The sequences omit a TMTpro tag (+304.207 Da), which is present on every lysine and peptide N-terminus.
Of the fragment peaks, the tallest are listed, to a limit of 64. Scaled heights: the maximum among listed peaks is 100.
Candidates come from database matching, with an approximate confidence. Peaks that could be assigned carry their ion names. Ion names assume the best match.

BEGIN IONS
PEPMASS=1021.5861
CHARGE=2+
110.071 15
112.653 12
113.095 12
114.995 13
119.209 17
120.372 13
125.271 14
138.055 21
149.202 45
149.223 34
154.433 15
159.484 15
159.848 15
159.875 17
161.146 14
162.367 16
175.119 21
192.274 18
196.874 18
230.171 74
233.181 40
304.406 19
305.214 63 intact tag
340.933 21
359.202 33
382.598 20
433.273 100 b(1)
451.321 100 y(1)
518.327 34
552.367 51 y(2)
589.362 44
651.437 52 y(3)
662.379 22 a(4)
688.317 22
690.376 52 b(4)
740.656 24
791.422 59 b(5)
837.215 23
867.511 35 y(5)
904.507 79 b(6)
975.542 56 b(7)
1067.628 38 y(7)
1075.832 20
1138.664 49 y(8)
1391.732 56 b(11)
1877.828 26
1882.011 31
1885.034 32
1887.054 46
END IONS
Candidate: QAGETIASLTDVTK (confidence 0.99)
Formula: C76[13C]14H154N18[15N]4O30
Mass error: +1.2 ppm
Share of listed intensity explained: 49%
Bond coverage: 9 of 13
Protein match: Alpha-catulin (Ctnnal1, O88327)
Protein positions: 108-121
Organism: Mus musculus
Measured neutral mass: 2041.158 Da
Residues whose order the peaks leave open: A2-E4, S8-L9, T10-D11

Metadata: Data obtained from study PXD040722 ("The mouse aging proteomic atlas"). This one is from Mus musculus. Recorded for this sample: strain: C57BL/6J; genotype: wild type; mixed in run: ages 6, 15, 24 and 30 months. Protease: trypsin. Instrument: Orbitrap Fusion Lumos.